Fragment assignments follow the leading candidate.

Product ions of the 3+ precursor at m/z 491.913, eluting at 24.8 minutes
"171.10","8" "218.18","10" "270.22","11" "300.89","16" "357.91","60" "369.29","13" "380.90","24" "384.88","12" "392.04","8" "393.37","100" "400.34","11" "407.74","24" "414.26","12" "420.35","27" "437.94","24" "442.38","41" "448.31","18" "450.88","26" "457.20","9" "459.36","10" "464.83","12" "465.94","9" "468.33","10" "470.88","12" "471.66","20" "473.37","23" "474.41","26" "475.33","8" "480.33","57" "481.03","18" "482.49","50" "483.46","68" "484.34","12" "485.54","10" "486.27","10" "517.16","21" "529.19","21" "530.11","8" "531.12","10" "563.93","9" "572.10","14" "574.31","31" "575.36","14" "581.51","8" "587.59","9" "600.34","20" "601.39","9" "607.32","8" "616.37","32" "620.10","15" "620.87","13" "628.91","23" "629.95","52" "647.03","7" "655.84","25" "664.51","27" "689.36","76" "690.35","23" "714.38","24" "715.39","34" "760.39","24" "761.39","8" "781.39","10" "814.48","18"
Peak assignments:
mz,ion
218.18,y2 +AK
459.36,y4 +QI
574.31,y5 +D
689.36,y6 +D
760.39,y7 +A
380.90,y7²⁺
437.94,y8²⁺ +N
473.37,y9²⁺ +A
587.59,y11²⁺ +VE
400.34,b3 +[Carbamidomethyl]-SRV
529.19,b4 +E
600.34,b5 +A
714.38,b6 +N
357.91,b6²⁺
393.37,b7²⁺ +A
450.88,b8²⁺ +D
628.91,b11²⁺ +DQI
664.51,b12²⁺ +A
530.11,b4 13C
575.36,y5 13C
601.39,b5 13C
690.35,y6 13C
761.39,y7 13C
Call: [Carbamidomethyl]-SRVEANADDQIAK - 55%

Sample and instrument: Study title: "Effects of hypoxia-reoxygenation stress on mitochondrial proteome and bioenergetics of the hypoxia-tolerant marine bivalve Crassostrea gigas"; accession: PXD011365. Taxonomy: Magallana gigas. Experimental condition: material: gill mitochondria; extract: phosphoprotein-enriched mitochondrial proteins. Proteins were digested with trypsin. The experiment used CID for fragmentation. The fragment scans are low resolution (about ±0.5 m/z).